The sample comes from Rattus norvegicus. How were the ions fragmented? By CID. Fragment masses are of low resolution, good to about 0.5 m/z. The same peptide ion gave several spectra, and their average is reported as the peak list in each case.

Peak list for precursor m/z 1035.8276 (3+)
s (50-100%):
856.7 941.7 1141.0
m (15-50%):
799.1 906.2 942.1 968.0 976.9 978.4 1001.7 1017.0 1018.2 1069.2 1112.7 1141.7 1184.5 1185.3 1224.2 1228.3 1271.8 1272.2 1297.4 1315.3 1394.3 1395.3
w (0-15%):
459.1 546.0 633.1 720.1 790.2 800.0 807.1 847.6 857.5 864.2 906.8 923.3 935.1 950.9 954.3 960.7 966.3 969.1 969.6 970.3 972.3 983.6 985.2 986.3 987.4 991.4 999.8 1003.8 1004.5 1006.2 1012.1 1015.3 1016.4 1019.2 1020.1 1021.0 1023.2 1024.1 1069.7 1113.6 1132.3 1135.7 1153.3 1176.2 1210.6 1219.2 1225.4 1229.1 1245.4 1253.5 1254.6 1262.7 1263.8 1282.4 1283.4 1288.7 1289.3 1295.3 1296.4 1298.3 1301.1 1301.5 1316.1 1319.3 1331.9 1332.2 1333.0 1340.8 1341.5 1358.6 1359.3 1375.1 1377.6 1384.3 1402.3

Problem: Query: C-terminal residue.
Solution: Lysine, written K.

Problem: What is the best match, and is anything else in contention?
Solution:
1) (ac)-MESSSSSSGSALAAVDPQLQHFIEVETQK (prob. 0.99)

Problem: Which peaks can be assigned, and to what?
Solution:
799.1  y13++
856.7  y14++
906.2  y15++
941.7  y16++
976.9  y17++
978.4  y28+++
1069.2  y19++
1112.7  y20++
1141.0  y21++
1153.3  b12
1184.5  y22++
1228.3  y23++
1271.8  y24++
1301.1  b25++
1315.3  y25++
1358.6  y26++
1402.3  y27++

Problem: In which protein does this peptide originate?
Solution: Mitochondrial import inner membrane translocase subunit Tim8 A (Timm8a, Q9WVA1), residues 1 to 29.